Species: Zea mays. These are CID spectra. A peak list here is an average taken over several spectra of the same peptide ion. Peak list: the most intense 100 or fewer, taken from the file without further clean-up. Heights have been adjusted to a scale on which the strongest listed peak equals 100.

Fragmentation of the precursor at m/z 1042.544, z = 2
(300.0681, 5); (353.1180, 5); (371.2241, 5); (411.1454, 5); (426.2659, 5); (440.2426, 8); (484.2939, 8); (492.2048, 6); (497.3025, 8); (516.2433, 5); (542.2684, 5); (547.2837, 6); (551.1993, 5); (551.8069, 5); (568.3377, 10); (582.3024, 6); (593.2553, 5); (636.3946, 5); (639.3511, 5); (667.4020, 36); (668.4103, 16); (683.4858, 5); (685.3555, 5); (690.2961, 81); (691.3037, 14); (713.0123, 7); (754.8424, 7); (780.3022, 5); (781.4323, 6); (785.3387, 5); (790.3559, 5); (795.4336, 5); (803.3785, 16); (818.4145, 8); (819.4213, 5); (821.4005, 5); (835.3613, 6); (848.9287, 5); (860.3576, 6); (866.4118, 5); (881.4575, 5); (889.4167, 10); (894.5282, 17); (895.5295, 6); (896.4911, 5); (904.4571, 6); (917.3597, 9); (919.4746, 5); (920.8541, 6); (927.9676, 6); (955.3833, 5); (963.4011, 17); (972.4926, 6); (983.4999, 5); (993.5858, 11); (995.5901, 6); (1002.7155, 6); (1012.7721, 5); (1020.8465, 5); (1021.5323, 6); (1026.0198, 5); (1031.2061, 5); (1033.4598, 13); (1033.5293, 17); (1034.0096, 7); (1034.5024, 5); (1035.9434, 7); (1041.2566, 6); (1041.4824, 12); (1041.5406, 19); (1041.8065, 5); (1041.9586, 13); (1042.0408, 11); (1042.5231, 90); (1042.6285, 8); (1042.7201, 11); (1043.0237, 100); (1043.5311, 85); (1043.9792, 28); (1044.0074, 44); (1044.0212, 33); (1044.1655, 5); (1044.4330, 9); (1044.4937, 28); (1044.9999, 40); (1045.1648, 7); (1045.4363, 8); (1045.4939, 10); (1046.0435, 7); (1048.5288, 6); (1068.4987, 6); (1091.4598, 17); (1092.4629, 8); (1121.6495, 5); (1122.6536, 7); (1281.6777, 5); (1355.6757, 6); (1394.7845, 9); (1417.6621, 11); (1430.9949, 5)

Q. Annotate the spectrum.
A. 492.2048: y_4, 593.2553: y_5 +T, 690.2961: y_6 +P, 803.3785: y_7 +L, 963.4011: y_8 +C[+57.0215], 1091.4598: y_9 +Q, 1417.6621: y_12 +NLV, 426.2659: b_5, 497.3025: b_6 +A, 568.3377: b_7 +A, 667.4020: b_8 +V, 781.4323: b_9 +N, 894.5282: b_10 +L, 993.5858: b_11 +V, 1121.6495: b_12 +Q, 1281.6777: b_13 +C[+57.0215], 1394.7845: b_14 +L, 821.4005: y_15-NH3++, 1033.5293: parent-H2O++, 1034.0096: parent-NH3++, 1042.5231: parent++, 668.4103: b_8 isotope, 691.3037: y_6 isotope, 895.5295: b_10 isotope, 1034.5024: parent-NH3++ isotope, 1043.0237: parent++ isotope, 1043.5311: parent++ 2nd isotope, 1044.0212: parent++ 3rd isotope, 1092.4629: y_9 isotope, 1122.6536: b_12 isotope

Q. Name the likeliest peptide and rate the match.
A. IAALGAAVNLVQC[+57.0215]LPTN[+0.9840]SDR
P(correct): 99%
Not ruled out: n/a

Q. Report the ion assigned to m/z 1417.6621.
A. Assignment for m/z 1417.6621: y_12, i.e. the last 12 residues (NLVQCLPTNSDR), charge 1+.

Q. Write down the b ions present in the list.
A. b5, b6, b7, b8, b9, b10, b11, b12, b13 and b14.

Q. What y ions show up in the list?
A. y4, y5, y6, y7, y8, y9 and y12.